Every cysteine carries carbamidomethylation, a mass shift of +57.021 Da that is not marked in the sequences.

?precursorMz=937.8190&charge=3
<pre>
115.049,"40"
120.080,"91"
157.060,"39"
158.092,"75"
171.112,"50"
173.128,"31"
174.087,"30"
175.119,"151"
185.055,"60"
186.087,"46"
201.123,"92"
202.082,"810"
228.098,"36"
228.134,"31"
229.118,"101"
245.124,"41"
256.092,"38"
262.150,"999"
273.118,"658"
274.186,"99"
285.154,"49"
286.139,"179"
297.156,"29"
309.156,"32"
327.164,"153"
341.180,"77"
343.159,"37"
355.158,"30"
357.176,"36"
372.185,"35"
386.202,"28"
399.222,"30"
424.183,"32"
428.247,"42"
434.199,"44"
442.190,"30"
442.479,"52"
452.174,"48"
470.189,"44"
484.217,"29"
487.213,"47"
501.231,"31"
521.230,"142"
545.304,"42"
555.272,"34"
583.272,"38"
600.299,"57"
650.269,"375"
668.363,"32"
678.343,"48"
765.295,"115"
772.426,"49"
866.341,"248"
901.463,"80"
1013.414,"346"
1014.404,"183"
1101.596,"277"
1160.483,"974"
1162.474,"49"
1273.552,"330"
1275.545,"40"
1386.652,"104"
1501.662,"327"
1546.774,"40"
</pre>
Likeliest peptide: IGDAVQAVNGITQENTVSIENLAAEVR [0.90]
Chemical formula: C118H199N35O44; Protein match: Methyl-accepting chemotaxis protein (HMPREF9195_00042, A0AA87THI4)
Assignments: 158.092 (y1-NH3), 171.112 (b2), 175.119 (y1), 274.186 (y2), 286.139 (b3), 357.176 (b4), 386.202 (y3-NH3), 545.304 (y5), 772.426 (y7), 901.463 (y8), 1101.596 (y10)

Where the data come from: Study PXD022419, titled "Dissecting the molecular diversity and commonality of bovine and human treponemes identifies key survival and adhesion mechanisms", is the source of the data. Sample conditions: material: cell pellet. Enzymatic digestion was performed using trypsin. Measured on Q Exactive.